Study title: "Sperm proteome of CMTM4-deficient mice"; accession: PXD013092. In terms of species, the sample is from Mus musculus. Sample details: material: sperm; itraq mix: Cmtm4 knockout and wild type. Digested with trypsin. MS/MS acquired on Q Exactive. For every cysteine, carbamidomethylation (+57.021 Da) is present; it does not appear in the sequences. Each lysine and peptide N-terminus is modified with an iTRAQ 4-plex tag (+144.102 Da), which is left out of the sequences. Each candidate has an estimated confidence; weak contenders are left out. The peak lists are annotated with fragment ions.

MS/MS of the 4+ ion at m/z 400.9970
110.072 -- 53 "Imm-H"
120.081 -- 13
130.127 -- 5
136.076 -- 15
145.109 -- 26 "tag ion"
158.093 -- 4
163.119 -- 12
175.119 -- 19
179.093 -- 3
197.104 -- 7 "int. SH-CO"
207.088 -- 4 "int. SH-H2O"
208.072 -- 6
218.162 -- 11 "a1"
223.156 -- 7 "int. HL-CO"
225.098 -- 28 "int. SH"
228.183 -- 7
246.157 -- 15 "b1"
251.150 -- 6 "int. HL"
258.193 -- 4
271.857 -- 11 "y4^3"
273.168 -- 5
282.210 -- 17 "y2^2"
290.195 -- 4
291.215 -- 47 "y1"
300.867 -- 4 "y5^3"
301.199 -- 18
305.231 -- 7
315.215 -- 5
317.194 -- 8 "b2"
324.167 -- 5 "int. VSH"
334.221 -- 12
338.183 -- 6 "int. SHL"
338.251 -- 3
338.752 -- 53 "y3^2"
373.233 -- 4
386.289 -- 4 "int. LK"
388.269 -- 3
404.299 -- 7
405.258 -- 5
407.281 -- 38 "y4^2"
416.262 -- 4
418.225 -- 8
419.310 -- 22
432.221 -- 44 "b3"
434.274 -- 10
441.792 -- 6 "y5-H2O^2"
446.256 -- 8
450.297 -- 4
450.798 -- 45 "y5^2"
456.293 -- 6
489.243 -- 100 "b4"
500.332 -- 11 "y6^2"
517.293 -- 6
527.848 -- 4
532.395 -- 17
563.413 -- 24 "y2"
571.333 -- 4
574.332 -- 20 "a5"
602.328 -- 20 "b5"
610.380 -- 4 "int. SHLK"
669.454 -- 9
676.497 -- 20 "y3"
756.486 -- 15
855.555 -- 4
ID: TADGIVSHLKK 0.99
Mods: only the fixed ones | Matched intensity: 70% | Bonds covered: 10 of 10 | Neutral mass: 1599.959 Da | Stretches of unproven order: none